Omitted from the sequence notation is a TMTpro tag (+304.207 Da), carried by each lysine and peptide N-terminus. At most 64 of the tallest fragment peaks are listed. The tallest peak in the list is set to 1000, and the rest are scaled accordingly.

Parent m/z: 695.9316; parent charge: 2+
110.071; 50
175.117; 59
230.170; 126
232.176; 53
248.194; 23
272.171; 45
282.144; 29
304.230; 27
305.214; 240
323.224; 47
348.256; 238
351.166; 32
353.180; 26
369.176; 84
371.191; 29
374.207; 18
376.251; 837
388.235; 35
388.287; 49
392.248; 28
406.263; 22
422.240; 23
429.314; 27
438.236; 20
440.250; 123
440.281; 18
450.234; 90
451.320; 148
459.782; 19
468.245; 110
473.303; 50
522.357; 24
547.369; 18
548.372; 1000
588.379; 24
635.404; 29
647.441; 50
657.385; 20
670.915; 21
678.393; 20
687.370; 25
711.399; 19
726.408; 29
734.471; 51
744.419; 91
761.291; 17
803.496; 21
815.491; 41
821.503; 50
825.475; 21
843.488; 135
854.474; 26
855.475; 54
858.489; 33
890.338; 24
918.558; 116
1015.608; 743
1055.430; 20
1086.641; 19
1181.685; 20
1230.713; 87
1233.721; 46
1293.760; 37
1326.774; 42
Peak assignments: 451.320 is y1; 548.372 is y2; 647.441 is y3; 734.471 is y4; 821.503 is y5; 918.558 is y6; 459.782 is y6++; 1015.608 is y7; 376.251 is b1; 473.303 is b2; 657.385 is b4; 744.419 is b5; 843.488 is b6; 803.496 is y5-H2O; 726.408 is b5-H2O; 825.475 is b6-H2O; 348.256 is a1; 815.491 is a6; 282.144 is int PPS; 369.176 is int PPSS; 371.191 is int PSSV; 468.245 is int PPSSV; 305.214 is cleaved tag
Rank 1: APPSSVPK
Reliability: 99%
Modifications: only the fixed ones
Formula: C51[13C]14H109N11[15N]4O17
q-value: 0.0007
Organism: Mus musculus
Measured neutral mass: 1389.849 Da

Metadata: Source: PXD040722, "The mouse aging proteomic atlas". Taxonomy: Mus musculus. The sample: strain: C57BL/6J; genotype: wild type; mixed in run: ages 6, 15, 24 and 30 months. enzyme=trypsin. Instrument used: Orbitrap Fusion Lumos.